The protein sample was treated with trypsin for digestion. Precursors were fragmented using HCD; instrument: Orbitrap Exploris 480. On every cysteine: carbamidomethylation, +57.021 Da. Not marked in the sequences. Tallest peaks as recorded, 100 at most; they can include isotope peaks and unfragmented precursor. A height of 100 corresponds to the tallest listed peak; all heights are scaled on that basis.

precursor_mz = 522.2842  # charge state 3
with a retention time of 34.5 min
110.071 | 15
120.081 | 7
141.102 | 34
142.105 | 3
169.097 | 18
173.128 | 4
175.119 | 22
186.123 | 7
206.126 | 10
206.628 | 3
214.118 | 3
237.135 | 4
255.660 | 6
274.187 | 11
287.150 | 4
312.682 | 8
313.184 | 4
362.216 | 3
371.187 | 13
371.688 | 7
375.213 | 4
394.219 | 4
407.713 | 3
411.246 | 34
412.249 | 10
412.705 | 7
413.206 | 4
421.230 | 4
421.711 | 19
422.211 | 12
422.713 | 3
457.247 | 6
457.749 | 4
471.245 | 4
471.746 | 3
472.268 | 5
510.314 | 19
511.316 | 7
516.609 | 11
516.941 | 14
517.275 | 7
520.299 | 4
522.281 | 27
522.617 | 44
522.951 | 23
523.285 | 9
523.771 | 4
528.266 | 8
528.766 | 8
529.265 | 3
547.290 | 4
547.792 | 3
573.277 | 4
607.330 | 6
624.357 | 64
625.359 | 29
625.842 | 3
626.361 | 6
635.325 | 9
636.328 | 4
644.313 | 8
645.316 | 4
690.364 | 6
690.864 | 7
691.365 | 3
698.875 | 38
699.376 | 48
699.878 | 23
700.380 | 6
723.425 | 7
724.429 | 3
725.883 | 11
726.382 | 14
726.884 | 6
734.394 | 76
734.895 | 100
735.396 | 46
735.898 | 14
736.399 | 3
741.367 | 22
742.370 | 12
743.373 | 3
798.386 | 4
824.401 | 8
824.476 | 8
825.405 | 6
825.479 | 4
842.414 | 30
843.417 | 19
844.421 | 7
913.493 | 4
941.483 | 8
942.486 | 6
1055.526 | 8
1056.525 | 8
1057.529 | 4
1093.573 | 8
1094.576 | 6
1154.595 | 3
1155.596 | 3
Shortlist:
- PAFRPGDTVNVHVR (0.99)
Modifications: none | Elemental formula: C69H109N23O19 | Precursor mass error: +2.4 ppm | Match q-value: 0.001 | Organism: Streptomyces albidoflavus | Precursor neutral mass: 1563.831 Da | Specificity: one end was not made by the enzyme | Residues the ladder does not order: F3-R4, P5-D7
Peak labels: [(110.07, "Imm-H"), (120.08, "Imm-F"), (141.10, "a2"), (142.11, "a2 isotope"), (169.10, "b2"), (175.12, "y1"), (186.12, "internal VN-CO"), (206.13, "y3++"), (206.63, "y3++ isotope"), (214.12, "internal VN"), (237.14, "internal VH"), (255.66, "y4++"), (274.19, "y2"), (312.68, "y5++"), (313.18, "y5++ isotope"), (362.22, "y6++"), (371.19, "b7++"), (371.69, "b7++ isotope"), (375.21, "internal AFR"), (394.22, "y3-NH3"), (411.25, "y3"), (412.25, "y3 isotope"), (412.71, "b8-H2O++"), (413.21, "b8-H2O++ isotope"), (421.71, "b8++"), (422.21, "b8++ isotope"), (422.71, "b8++ 2nd isotope"), (471.25, "b9++"), (471.75, "b9++ isotope"), (472.27, "b4"), (510.31, "y4"), (511.32, "y4 isotope"), (516.61, "p-NH3+++"), (516.94, "p-NH3+++ isotope"), (517.28, "p-NH3+++ 2nd isotope"), (522.28, "p+++"), (522.62, "p+++ isotope"), (522.95, "p+++ 2nd isotope"), (523.29, "p+++ 3rd isotope"), (528.27, "b10++"), (528.77, "b10++ isotope"), (529.27, "b10++ 2nd isotope"), (547.29, "y10++"), (547.79, "y10++ isotope"), (607.33, "y5-NH3"), (624.36, "y5"), (625.36, "y5 isotope"), (626.36, "y5 2nd isotope"), (690.36, "y12-NH3++"), (690.86, "y12-NH3++ isotope"), (691.37, "y12-NH3++ 2nd isotope"), (698.88, "y12++"), (699.38, "y12++ isotope"), (699.88, "y12++ 2nd isotope"), (700.38, "y12++ 3rd isotope"), (723.43, "y6"), (724.43, "y6 isotope"), (725.88, "y13-NH3++"), (726.38, "y13-NH3++ isotope"), (726.88, "y13-NH3++ 2nd isotope"), (734.39, "y13++"), (734.90, "y13++ isotope"), (735.40, "y13++ 2nd isotope"), (735.90, "y13++ 3rd isotope"), (741.37, "b7"), (742.37, "b7 isotope"), (743.37, "b7 2nd isotope"), (824.40, "b8-H2O"), (824.48, "y7"), (825.41, "b8-H2O isotope"), (825.48, "y7 isotope"), (842.41, "b8"), (843.42, "b8 isotope"), (844.42, "b8 2nd isotope"), (913.49, "a9"), (941.48, "b9"), (942.49, "b9 isotope"), (1055.53, "b10"), (1056.53, "b10 isotope"), (1057.53, "b10 2nd isotope"), (1093.57, "y10"), (1094.58, "y10 isotope"), (1154.60, "b11"), (1155.60, "b11 isotope")]